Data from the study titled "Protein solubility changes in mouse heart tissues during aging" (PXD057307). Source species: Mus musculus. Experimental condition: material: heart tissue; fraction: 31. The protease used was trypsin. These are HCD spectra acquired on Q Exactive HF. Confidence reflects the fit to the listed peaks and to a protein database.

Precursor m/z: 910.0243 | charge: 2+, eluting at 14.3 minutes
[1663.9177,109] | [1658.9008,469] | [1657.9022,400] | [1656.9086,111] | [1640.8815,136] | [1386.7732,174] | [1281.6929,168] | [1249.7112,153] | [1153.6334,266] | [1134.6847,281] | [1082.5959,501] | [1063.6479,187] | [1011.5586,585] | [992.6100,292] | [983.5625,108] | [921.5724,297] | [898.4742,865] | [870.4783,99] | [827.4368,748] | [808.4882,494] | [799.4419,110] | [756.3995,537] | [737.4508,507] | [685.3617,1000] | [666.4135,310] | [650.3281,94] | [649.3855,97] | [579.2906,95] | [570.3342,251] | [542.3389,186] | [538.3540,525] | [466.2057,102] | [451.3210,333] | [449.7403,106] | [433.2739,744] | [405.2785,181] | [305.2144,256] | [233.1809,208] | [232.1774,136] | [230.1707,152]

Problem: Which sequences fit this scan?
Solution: [TMTpro]-QHDAAALAAQSK[TMTpro]
ID confidence: 99%

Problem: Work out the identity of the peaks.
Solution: y1 at 451.3210, y2 at 538.3540, y3 at 666.4135, y4 at 737.4508, y5 at 808.4882, y6 at 921.5724, y7 at 992.6100, y8 at 1063.6479, y9 at 1134.6847, y10 at 1249.7112, y11 at 1386.7732, b1 at 433.2739, b2 at 570.3342, b3 at 685.3617, b4 at 756.3995, b5 at 827.4368, b6 at 898.4742, b6^2 at 449.7403, b7 at 1011.5586, b8 at 1082.5959, b9 at 1153.6334, b10 at 1281.6929, y3-NH3 at 649.3855, a1 at 405.2785, a2 at 542.3389, a5 at 799.4419, a6 at 870.4783, a7 at 983.5625, whole tag at 305.2144

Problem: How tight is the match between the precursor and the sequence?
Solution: The expected m/z is 910.0195, making the error +5.3 ppm.